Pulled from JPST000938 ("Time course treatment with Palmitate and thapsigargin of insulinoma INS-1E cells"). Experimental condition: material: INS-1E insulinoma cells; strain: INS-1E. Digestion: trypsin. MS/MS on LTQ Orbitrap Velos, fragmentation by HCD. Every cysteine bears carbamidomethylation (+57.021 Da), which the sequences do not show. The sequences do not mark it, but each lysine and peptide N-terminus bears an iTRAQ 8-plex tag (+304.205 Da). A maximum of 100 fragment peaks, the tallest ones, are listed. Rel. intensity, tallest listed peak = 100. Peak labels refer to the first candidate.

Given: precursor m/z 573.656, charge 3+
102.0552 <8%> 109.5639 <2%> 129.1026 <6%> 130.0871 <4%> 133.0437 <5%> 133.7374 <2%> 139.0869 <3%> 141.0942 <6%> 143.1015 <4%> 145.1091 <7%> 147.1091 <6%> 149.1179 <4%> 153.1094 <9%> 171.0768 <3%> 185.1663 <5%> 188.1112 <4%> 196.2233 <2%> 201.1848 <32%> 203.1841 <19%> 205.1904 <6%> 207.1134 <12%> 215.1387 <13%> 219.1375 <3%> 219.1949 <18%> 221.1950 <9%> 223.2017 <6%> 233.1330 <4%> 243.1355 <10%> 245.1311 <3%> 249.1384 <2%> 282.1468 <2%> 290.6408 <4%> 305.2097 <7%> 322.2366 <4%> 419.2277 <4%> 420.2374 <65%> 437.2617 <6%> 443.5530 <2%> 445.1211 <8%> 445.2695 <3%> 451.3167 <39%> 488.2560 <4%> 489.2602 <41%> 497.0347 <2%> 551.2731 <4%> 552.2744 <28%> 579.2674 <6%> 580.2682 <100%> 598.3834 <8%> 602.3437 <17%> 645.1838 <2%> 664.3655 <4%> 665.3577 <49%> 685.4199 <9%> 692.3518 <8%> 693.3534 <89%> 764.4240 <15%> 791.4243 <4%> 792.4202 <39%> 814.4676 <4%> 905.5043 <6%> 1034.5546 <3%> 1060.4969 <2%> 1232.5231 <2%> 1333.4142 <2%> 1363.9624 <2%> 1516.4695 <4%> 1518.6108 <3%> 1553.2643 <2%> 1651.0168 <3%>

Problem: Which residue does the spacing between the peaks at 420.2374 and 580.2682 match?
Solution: Peak-to-peak difference 160.0308; matches cysteine (C) with carbamidomethylation, residue mass 160.0306.

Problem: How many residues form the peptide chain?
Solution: Residues: 9.

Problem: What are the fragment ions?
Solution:
451.3167: y(1)
598.3834: y(2)
685.4199: y(3)
814.4676: y(4)
420.2374: b(1)
580.2682: b(2)
693.3534: b(3)
792.4202: b(4)
905.5043: b(5)
1034.5546: b(6)
552.2744: a(2)
665.3577: a(3)
764.4240: a(4)
215.1387: int. LE-CO
243.1355: int. LE
102.0552: immonium E
133.0437: immonium C(cam)
305.2097: whole tag

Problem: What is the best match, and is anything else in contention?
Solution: DCLVLESFK
Match confidence: 99%
Alternative assignments: none

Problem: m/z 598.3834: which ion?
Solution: At m/z 598.3834: y(2), corresponding to the last 2 residues (FK), charge 1+.